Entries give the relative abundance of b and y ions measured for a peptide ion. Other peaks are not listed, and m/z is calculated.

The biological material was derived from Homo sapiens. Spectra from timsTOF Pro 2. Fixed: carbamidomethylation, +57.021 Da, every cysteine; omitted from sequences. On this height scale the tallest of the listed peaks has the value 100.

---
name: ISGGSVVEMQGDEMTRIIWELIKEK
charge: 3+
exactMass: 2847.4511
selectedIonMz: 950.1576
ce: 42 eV
moz: [402.198,501.267,517.334,600.335,729.378,930.998,988.477,1058.625,1060.548,1110.027,1125.069,1174.603,1224.137,1324.675,1368.191]
I: [79,45,64,41,84,50,41,60,100,27,66,57,59,62,62]
annotation: ["b5+","b6+","y4+","b7+","b8+","y15++","b10+","y8+","y17++","b20++","y18++","y19++","y20++","y23++","y24++"]

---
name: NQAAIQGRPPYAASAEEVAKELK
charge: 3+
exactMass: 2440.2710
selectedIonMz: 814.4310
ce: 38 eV
moz: [243.109,314.146,385.183,473.266,498.267,508.785,552.301,587.819,588.372,598.812,626.326,634.331,687.440,713.365,748.884,801.922,813.405,816.483,839.448,908.484,945.525,972.513,1016.562,1029.055,1064.573,1091.548,1100.092,1103.594,1148.090,1174.631,1245.668]
I: [33,80,78,31,37,67,88,29,80,72,39,78,44,60,90,75,100,46,24,53,51,70,36,41,71,44,96,35,86,59,25]
annotation: ["b2+","b3+","b4+","y8++","b5+","y9++","y10++","y11++","y5+","b11++","b6+","b12++","y6+","b14++","b15++","y15++","b16++","y7+","b8+","y17++","y8+","y18++","y9+","y19++","y20++","b21++","y21++","y10+","b22++","y11+","y12+"]

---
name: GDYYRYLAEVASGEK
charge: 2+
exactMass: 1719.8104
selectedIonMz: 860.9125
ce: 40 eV
moz: [333.177,420.209,491.246,590.314,655.283,719.357,903.478,931.431,1066.542,1131.510,1222.643,1230.579,1388.648]
I: [100,41,34,47,37,40,13,58,29,40,32,31,17]
annotation: ["y3+","y4+","y5+","y6+","b5+","y7+","y9+","b7+","y10+","b9+","y11+","b10+","b12+"]

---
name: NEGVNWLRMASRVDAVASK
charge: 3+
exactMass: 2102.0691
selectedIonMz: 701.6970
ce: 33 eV
moz: [301.114,305.182,400.183,475.287,702.393,813.389,814.902,852.454,899.954,930.499,932.516,935.473,978.989,995.020]
I: [95,79,55,100,63,35,66,76,66,68,48,84,61,35]
annotation: ["b3+","y3+","b4+","y5+","y13++","b7+","b14++","y15++","b16++","y17++","y9+","b17++","b18++","y18++"]

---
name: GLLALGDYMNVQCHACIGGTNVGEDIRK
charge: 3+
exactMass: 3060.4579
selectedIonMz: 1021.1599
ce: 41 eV
moz: [284.197,355.234,416.298,468.318,525.340,531.325,573.299,629.841,640.366,709.856,803.430,813.904,934.470,957.949,958.944,1007.483,1031.548,1064.505,1088.569,1130.025,1211.557,1269.070,1297.581,1354.123,1389.641,1446.183]
I: [92,67,52,50,64,23,16,100,19,67,20,47,27,60,11,38,24,53,39,74,54,52,57,79,17,58]
annotation: ["b3+","b4+","y3+","b5+","b6+","y4+","y11++","y12++","b7+","y13++","b8+","y15++","b9+","y17++","b17++","y18++","y9+","y19++","y10+","y20++","y21++","y22++","y23++","y24++","y25++","y26++"]

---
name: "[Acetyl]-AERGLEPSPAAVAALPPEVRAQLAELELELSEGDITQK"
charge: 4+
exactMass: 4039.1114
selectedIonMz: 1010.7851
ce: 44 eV
moz: [285.156,376.219,489.303,525.764,561.283,569.304,604.330,610.817,646.336,661.352,681.854,698.347,738.396,790.394,795.400,802.407,877.426,882.432,990.510,1027.555,1050.521,1119.553,1121.559,1121.600,1183.645,1220.627,1232.637,1283.174,1283.685,1291.664,1339.716,1340.227,1361.679,1362.701,1375.234,1404.748,1410.753,1461.290,1475.785]
I: [36,26,34,47,46,23,28,81,60,35,43,100,50,27,16,36,48,36,31,20,33,4,45,31,42,22,17,36,74,21,23,14,10,17,48,31,28,25,33]
annotation: ["b5++","y3+","y4+","b10++","b11++","b5+","y5+","b12++","b13++","y6+","b14++","b6+","b15++","y7+","b7+","y14++","y8+","b8+","y9+","b20++","b10+","y10+","b11+","y20++","b23++","b12+","y11+","y23++","b25++","b13+","y24++","b26++","y12+","b14+","y25++","b27++","y26++","b28++","b15+"]